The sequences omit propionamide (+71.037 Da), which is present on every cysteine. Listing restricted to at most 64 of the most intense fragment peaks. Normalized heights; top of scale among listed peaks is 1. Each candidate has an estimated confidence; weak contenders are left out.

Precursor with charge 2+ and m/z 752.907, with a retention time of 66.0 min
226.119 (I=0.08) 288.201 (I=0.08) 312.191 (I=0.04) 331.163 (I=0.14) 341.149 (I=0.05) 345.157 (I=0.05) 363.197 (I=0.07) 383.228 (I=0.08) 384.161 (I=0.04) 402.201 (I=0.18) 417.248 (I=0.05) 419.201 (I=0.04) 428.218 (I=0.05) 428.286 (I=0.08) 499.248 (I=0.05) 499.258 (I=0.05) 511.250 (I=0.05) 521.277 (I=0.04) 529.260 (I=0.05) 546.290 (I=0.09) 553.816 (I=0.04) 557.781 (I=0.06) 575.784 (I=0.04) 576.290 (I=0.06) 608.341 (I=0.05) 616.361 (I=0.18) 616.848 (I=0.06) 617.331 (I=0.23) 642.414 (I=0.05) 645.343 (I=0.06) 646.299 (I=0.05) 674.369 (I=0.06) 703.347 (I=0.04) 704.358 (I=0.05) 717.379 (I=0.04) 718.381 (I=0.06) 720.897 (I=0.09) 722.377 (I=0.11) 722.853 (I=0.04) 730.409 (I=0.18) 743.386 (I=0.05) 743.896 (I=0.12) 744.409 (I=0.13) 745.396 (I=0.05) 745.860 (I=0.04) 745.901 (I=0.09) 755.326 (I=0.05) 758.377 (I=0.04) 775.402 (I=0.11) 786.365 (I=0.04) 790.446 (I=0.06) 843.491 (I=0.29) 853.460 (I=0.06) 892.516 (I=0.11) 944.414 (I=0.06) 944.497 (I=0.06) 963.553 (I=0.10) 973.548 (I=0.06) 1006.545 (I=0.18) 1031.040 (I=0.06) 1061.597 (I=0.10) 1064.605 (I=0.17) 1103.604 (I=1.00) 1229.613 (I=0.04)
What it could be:
1. ASDKPYILAEELR: near certain, 99%
PTMs: none
Elemental formula: C67H109N17O22
Monoisotopic mass: 1503.7933 Da
Share of listed intensity explained: 50%
Backbone bonds with an ion: 10 of 12
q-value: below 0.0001
Protein: Alpha-actinin-2 (ACTN2, P35609)
Neutral mass: 1503.799 Da
Order taken from the database: S2-D3, L12-R13
Fragment ions: 288.20 y2; 331.16 internal SDK; 402.20 b4; 417.25 y3; 499.25 b5; 529.26 y4-NH3; 546.29 y4; 616.36 y10²⁺; 617.33 y5; 717.38 y12²⁺; 730.41 y6; 743.90 prec-H2O²⁺; 758.38 b7-NH3; 775.40 b7; 843.49 y7; 1006.55 y8; 1103.60 y9

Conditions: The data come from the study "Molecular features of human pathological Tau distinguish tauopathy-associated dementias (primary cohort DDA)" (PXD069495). Sample origin: Homo sapiens. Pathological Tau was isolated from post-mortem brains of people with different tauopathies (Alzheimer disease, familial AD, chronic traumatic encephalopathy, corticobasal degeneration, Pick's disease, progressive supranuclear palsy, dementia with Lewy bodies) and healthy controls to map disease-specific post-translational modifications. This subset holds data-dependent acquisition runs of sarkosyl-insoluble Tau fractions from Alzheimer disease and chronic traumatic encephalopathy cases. Digested with trypsin. Mass spectrometer used: timsTOF Pro.